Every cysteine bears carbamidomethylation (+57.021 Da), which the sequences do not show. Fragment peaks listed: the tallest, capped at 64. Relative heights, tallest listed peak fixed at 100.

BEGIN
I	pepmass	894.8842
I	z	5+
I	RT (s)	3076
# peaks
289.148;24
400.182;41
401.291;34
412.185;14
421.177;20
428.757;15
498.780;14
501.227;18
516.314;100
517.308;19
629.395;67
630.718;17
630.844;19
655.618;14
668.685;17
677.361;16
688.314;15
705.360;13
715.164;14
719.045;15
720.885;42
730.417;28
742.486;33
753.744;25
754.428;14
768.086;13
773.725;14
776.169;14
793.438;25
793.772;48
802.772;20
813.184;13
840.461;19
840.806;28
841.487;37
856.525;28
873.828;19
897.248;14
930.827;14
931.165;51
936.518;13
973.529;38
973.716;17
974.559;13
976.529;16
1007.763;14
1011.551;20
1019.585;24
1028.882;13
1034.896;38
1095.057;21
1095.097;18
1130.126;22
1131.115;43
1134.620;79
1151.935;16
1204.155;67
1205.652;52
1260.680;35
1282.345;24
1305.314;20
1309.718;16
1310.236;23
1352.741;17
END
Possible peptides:
1. ALPQHLKPFETLLSQNKGGQAFIVGDQISFADYNLLDLLR, probability 90%
Mods: none
Molecular formula: C205H321N53O59
Calculated mass: 4469.3747 Da
Error: +2.2 ppm
Intensity explained: 39%
Backbone bonds with an ion: 15 of 39
Residues the ladder does not order: A1-K17, G18-A21, G25-D26, Q27-S29, L38-R40
Matched peaks: 516.31 [y4], 1134.62 [y9], 629.40 [y5], 1205.65 [y10], 400.18 [int VGDQ], 973.53 [b17^2], 401.29 [y3], 742.49 [y6], 856.53 [y7], 753.74 [b21^3], 1019.59 [y8], 1130.13 [b21^2], 802.77 [b22^3], 840.46 [b23^3], 1352.74 [y11], 976.53 [y17^2], 1309.72 [b24^2], 930.83 [b26^3]

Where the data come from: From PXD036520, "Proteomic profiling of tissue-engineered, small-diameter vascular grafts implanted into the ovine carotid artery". The sample was prepared from Ovis aries. The protease used was trypsin. Instrument of acquisition: timsTOF Pro.